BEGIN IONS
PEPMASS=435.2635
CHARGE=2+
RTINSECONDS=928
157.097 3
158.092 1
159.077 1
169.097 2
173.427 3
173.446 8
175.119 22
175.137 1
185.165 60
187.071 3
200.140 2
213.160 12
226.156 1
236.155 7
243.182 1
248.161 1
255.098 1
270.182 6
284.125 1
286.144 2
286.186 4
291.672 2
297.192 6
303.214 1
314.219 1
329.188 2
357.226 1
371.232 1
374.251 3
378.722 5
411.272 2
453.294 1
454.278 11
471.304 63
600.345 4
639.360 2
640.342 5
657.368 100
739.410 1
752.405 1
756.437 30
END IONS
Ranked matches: {"IVGEPAKR": "99%"}
PTMs: none; Explained intensity: 94%; Bonds covered: 7 of 7; Taxon: Clostridioides difficile
Identified fragments:
657.368,y6+
471.304,y4+
185.165,a2+
756.437,y7+
175.119,y1+
213.160,b2+
454.278,y4-NH3+
236.155,y4++
297.192,int(PAK)
270.182,b3+
640.342,y6-NH3+
378.722,y7++
600.345,y5+
286.186,y2-NH3+
187.071,int(GE)
157.097,int(VG)
374.251,y3+
639.360,y6-H2O+
291.672,y5-H2O++
329.188,y6++
169.097,int(PA)
200.140,int(AK)
303.214,y2+
284.125,int(GEP)
739.410,y7-NH3+
159.077,int(GE-CO)
158.092,y1-NH3+
453.294,y4-H2O+
357.226,y3-NH3+

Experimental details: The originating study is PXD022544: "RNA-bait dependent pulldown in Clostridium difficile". Species sampled: Clostridioides difficile 630. Bait RNAs coupled to adaptor-biotin streptavidin Dynabeads M-270; lysate applied, washed, eluted with LDS sample buffer; LC-MS/MS on Orbitrap Fusion. Experimental condition: strain: 630; material: cell lysate; extract: RNA-bait pull-down eluate (streptavidin beads). Digestion protease: trypsin. Which instrument and fragmentation? Orbitrap Fusion and HCD.